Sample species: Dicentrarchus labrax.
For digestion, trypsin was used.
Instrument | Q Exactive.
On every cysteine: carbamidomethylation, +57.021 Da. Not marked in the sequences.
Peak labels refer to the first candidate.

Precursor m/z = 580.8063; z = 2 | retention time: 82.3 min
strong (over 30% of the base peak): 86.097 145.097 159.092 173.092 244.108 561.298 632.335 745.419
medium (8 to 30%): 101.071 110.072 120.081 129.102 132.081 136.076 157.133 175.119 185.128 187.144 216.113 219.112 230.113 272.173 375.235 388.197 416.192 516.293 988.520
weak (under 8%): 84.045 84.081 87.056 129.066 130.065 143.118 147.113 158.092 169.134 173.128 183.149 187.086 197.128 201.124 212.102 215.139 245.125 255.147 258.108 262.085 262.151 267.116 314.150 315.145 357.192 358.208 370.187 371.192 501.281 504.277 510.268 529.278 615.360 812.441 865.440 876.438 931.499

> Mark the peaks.
y6 = 632.34, y7 = 745.42, a2 = 145.10, W immonium = 159.09, y5 = 561.30, L/I immonium = 86.10, internal-GW = 244.11, b2 = 173.09, internal-GW-CO = 216.11, a4 = 388.20, y9 = 988.52, b3 = 230.11, y1 = 175.12, internal-LA = 185.13, b4 = 416.19, y3 = 375.24, internal-AG-CO = 101.07, internal-LA-CO = 157.13, internal-AGW = 315.15, y8 = 931.50, y1-NH3 = 158.09, b5 = 529.28, internal-LS = 201.12, internal-GWL = 357.19, E-H2O immonium = 84.05, y2 = 262.15, y4 = 504.28, internal-AGE = 258.11, b3-H2O = 212.10, internal-LAGE = 371.19, internal-LS-CO = 173.13, internal-AG = 129.07, a5 = 501.28, y2-NH3 = 245.13, y3-NH3 = 358.21

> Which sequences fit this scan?
TAGWLAGELSR
Estimated confidence: firm, 99%

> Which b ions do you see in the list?
b2, b3, b4 and b5.

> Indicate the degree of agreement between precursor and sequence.
The calculated value is m/z 580.8066, and the resulting error is -0.5 ppm.

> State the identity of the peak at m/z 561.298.
At m/z 561.298 the ion is y5, which denotes the last 5 residues (GELSR), charge 1+.

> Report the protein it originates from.
RNA helicase (DDX19B, E6ZFF1), residues 354 to 364.